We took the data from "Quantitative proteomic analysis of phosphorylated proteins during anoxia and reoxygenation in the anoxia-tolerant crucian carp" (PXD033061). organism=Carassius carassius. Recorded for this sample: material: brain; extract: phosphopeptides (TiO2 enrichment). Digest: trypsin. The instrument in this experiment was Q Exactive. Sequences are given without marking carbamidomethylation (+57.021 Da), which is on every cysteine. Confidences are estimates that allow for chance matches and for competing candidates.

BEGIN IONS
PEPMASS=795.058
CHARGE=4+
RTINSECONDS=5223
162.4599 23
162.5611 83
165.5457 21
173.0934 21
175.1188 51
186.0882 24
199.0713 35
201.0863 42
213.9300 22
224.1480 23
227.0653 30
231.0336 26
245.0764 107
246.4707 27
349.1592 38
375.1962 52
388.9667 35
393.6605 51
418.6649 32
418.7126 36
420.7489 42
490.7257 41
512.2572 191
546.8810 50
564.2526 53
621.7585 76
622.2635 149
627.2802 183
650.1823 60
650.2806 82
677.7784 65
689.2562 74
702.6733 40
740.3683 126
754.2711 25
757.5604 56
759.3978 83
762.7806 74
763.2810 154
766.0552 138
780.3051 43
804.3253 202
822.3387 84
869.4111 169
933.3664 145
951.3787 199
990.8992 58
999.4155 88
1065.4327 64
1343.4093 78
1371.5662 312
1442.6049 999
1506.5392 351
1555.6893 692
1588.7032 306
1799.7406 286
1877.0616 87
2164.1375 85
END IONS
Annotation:
m/z 175.1188: y1 +R
m/z 375.1962: y3 +AE
m/z 512.2572: y4 +H
m/z 627.2802: y5 +D
m/z 740.3683: y6 +I
m/z 869.4111: y7 +E
m/z 564.2526: y9(2+) +EE
m/z 621.7585: y10(2+) +D
m/z 1371.5662: y11 +E
m/z 1442.6049: y12 +A
m/z 1555.6893: y13 +L
m/z 1799.7406: y15 +DE
m/z 201.0863: b2 +EA
m/z 822.3387: b9
m/z 951.3787: b10 +E
m/z 490.7257: y8-H2O(2+)
m/z 677.7784: y11-NH3(2+)
m/z 999.4155: y17-H3PO4(2+)
m/z 804.3253: b9-H2O
m/z 933.3664: b10-H2O
m/z 762.7806: b15-H3PO4(2+)
m/z 173.0934: a2
m/z 227.0653: internal DE-H2O
m/z 245.0764: internal DE
m/z 349.1592: internal GHGP
Top hit: EAGHGPGTDEMS(ph)EDELAEDEEEIDHAER
Conf.: confident, 99%
Close rivals: n/a
Modifications: phosphorylation on S12
Formula: C123H186N35O60PS
Monoisotopic mass: 3176.2038 Da
Cleavages seen: 15 of 27
Order not shown by the fragments: E1-A2, G3-D9, M11-E13, D14-E15, A26-E27